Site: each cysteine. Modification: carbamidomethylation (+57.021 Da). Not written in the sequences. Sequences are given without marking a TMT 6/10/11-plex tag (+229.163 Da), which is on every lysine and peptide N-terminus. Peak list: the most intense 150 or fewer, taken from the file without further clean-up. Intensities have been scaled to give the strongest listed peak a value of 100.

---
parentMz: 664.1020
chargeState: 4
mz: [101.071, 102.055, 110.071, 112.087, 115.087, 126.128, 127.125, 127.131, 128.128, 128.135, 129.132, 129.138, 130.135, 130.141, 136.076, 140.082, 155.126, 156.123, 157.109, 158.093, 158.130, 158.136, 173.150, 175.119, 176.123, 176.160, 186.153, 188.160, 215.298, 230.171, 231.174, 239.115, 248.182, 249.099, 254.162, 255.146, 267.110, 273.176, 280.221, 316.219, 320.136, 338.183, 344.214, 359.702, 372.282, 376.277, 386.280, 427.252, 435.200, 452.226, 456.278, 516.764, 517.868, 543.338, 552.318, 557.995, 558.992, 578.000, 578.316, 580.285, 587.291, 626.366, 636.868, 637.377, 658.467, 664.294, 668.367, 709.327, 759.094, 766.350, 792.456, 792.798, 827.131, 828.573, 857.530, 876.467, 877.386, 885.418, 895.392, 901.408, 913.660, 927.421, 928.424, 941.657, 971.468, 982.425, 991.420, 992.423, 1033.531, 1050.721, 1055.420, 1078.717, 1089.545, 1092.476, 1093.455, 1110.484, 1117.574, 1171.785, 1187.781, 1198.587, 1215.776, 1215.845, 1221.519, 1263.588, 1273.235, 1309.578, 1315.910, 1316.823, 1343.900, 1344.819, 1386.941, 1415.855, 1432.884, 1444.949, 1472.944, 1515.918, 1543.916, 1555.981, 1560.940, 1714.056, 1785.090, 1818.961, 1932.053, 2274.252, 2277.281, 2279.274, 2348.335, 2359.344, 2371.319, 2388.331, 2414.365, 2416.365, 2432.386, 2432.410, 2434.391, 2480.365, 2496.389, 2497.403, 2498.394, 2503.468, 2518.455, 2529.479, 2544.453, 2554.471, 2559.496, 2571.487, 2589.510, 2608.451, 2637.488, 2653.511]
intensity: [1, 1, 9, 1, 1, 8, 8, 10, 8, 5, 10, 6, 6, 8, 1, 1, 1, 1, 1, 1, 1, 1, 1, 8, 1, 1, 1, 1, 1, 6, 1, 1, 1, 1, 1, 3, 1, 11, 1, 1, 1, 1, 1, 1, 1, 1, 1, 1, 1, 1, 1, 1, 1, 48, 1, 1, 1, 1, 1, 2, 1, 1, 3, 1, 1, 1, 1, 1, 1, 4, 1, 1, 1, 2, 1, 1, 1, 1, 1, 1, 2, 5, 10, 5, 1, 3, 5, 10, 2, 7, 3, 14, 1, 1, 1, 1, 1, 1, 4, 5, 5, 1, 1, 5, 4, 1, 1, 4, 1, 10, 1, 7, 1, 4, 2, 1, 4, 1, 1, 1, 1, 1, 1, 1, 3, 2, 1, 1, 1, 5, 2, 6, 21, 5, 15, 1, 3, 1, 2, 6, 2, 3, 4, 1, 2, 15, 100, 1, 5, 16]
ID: IKQLHHEAQQSEGEQNYR
Confidence: near certain, 99%
Modified residues: only the fixed ones | Formula: C108[13C]8H183N33[15N]2O36 | Mass error: +0.6 ppm | Share of listed intensity explained: 32% | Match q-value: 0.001 | Species: Homo sapiens | Stretches of unproven order: I1-Q3
Ion assignments:
- b5, 1078.717
- b7, 1344.819
- reporter, 129.132
- reporter, 127.131
- H immonium, 110.071
- reporter, 126.128
- reporter, 128.128
- reporter, 130.141
- y1, 175.119
- reporter, 127.125
- b8, 1415.855
- a5, 1050.721
- cleaved tag, 230.171
- reporter, 130.135
- reporter, 129.138
- b4, 941.657
- b6, 1215.776
- reporter, 128.135
- a6, 1187.781
- b9, 1543.916
- y6, 766.350
- a7, 1316.823
- y8, 982.425
- b3, 828.573
- y4, 580.285
- a4, 913.660
- y7, 895.392
- y9-NH3, 1093.455
- y9, 1110.484
- R-NH3 immonium, 112.087
- Q immonium, 101.071
- y11, 1309.578
- y1-NH3, 158.093
- E immonium, 102.055
- y1 iso1, 176.123
- y3, 452.226
- y10-NH3, 1221.519
- Y immonium, 136.076
- y9-H2O, 1092.476
- y7-H2O, 877.386
- a9, 1515.918
- y2, 338.183
- cleaved tag iso1, 231.174
- y5, 709.327
- b10^3, 557.995
- y3-NH3, 435.200
- y1-H2O, 157.109

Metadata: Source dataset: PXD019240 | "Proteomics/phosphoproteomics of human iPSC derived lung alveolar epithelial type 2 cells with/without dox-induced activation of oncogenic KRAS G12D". Sample source (organism): Homo sapiens. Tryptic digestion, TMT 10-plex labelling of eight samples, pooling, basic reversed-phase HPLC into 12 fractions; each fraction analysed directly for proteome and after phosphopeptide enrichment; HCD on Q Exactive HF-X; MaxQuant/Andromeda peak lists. Sample details: strain: iPSC line with NKX2-1 GFP and SFTPC tdTomato reporters; material: iPSC-derived alveolar epithelial type 2 cells; genotype: doxycycline-inducible KRAS G12D in AAVS1; extract: whole proteome; tmt mix: doxycycline vs vehicle. Peptides were produced with trypsin as the protease. These spectra were measured on Q Exactive HF-X. The software merged each recognised isotope cluster into one peak at charge 1.